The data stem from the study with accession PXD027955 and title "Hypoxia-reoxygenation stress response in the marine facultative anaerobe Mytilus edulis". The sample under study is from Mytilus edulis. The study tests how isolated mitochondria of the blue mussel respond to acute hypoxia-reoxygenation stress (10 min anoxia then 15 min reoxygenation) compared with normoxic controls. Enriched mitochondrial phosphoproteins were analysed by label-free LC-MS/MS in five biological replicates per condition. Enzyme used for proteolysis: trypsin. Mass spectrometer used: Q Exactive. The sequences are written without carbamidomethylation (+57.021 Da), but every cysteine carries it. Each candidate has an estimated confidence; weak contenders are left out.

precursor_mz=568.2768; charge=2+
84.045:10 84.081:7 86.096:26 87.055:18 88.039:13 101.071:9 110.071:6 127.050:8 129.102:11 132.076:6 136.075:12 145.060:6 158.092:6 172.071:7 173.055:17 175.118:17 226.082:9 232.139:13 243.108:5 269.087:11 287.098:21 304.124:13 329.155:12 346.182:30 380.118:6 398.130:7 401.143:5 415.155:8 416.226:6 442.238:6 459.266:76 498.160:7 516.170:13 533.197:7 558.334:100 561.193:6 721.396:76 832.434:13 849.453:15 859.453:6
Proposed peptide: DGNQYVINGR - very strong
PTMs: none | Calculated monoisotopic mass: 1134.5418 Da | Explained intensity: 83% | Precursor neutral mass: 1134.539 Da
Assigned peaks:
y(1)	175.118
y(2)	232.139
y(3)	346.182
y(4)	459.266
y(5)	558.334
y(6)	721.396
y(7)	849.453
b(2)	173.055
b(3)	287.098
b(4)	415.155
y(1)-NH3	158.092
y(3)-NH3	329.155
y(4)-NH3	442.238
y(7)-NH3	832.434
b(3)-H2O	269.087
b(4)-NH3	398.130
b(5)-NH3	561.193
a(1)	88.039
a(2)	145.060
internal GN	172.071
internal NQ	243.108
imm(Q-NH3)	84.045
imm(L/I)	86.096
imm(N)	87.055
imm(Q)	101.071
imm(Y)	136.075